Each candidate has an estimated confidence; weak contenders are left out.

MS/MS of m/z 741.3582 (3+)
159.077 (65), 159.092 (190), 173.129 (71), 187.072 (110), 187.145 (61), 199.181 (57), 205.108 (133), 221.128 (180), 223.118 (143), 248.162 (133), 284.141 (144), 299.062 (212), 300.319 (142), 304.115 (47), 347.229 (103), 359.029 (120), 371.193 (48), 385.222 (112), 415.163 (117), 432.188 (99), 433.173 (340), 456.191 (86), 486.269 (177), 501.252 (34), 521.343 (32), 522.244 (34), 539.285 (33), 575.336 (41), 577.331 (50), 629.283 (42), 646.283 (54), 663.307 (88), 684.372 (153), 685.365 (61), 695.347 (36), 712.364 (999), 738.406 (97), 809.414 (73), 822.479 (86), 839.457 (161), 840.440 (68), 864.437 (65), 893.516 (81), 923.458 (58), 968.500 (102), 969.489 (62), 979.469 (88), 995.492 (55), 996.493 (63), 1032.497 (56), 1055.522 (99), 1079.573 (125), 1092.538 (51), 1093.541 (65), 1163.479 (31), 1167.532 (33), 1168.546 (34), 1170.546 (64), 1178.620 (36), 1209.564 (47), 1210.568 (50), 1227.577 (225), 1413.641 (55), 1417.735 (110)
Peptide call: RLDTPEPWGDSETYEVVTK (0.99)
Mods: none
Error: -0.5 ppm
Backbone bonds with an ion: 13 of 18
Source protein: Uncharacterized protein (PF3D7_0725400, Q8IBJ7)
Location: 44-62
Precursor neutral mass: 2221.053 Da
Annotation:
159.077 65 none
159.092 190 W immonium
173.129 71 none
187.072 110 none
187.145 61 none
199.181 57 none
205.108 133 none
221.128 180 none
223.118 143 none
248.162 133 y2
284.141 144 internal-PW
299.062 212 none
300.319 142 none
304.115 47 none
347.229 103 y3
359.029 120 none
371.193 48 none
385.222 112 b3
415.163 117 none
432.188 99 none
433.173 340 none
456.191 86 internal-PWGD
486.269 177 b4
501.252 34 none
521.343 32 none
522.244 34 none
539.285 33 none
575.336 41 y5
577.331 50 none
629.283 42 none
646.283 54 none
663.307 88 none
684.372 153 a6
685.365 61 none
695.347 36 b6-NH3
712.364 999 b6
738.406 97 y6
809.414 73 b7
822.479 86 none
839.457 161 y7
840.440 68 none
864.437 65 none
893.516 81 none
923.458 58 none
968.500 102 y8
969.489 62 none
979.469 88 none
995.492 55 b8
996.493 63 b8+i
1032.497 56 none
1055.522 99 y9
1079.573 125 none
1092.538 51 none
1093.541 65 none
1163.479 31 none
1167.532 33 b10
1168.546 34 b10+i
1170.546 64 y10
1178.620 36 none
1209.564 47 y11-H2O
1210.568 50 y11-NH3
1227.577 225 y11
1413.641 55 y12
1417.735 110 none

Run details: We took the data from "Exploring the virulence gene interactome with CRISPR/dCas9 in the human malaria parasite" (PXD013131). The sample analysed here came from Plasmodium falciparum 3D7. Sample conditions: strain: 3D7. The peptides come from proteins digested with trypsin. These are HCD spectra acquired on Q Exactive HF-X.